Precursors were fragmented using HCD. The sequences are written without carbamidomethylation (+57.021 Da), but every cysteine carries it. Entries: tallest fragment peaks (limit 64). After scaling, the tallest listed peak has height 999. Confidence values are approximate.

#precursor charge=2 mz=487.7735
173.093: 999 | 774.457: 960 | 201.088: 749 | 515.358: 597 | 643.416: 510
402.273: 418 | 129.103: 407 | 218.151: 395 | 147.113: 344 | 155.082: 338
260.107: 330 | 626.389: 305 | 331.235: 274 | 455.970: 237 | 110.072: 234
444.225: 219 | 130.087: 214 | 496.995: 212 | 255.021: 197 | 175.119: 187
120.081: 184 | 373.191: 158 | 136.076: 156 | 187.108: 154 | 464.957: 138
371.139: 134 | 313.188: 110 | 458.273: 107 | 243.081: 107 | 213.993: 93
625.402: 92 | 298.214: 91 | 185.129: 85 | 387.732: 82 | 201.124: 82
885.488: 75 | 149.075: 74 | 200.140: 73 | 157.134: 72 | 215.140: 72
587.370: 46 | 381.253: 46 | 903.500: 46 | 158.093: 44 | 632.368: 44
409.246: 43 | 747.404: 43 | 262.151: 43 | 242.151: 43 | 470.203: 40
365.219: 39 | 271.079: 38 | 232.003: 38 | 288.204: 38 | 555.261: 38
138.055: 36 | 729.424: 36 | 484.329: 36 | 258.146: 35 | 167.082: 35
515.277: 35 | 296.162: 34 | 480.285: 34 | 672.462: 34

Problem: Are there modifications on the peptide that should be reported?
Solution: None.

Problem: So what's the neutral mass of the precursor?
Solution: Taking the proton mass 1.00728 off the m/z and then multiplying by 2 gives 973.532 Da.

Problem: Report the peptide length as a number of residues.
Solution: 9 residues.

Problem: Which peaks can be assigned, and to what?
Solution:
mz,ion
129.10,y_1-H2O+
130.09,y_1-NH3+
147.11,y_1+
157.13,int. LA-CO
173.09,a_2+
185.13,int. LA
200.14,y_2-H2O+
201.09,b_2+
201.12,y_2-NH3+
218.15,y_2+
242.15,int. QL
260.11,int. MQ
298.21,int. LAI
313.19,int. QLA
331.24,y_3+
373.19,int. MQL
387.73,y_7++
402.27,y_4+
515.36,y_5+
555.26,b_5-H2O+
626.39,y_6-NH3+
643.42,y_6+
774.46,y_7+
885.49,y_8-H2O+
903.50,y_8+

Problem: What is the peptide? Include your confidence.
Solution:
* AEMQLAIAK (99%)

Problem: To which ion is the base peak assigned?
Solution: The peak at m/z 173.093 is a_2+: the first 2 residues (AE), charge 1+, minus CO.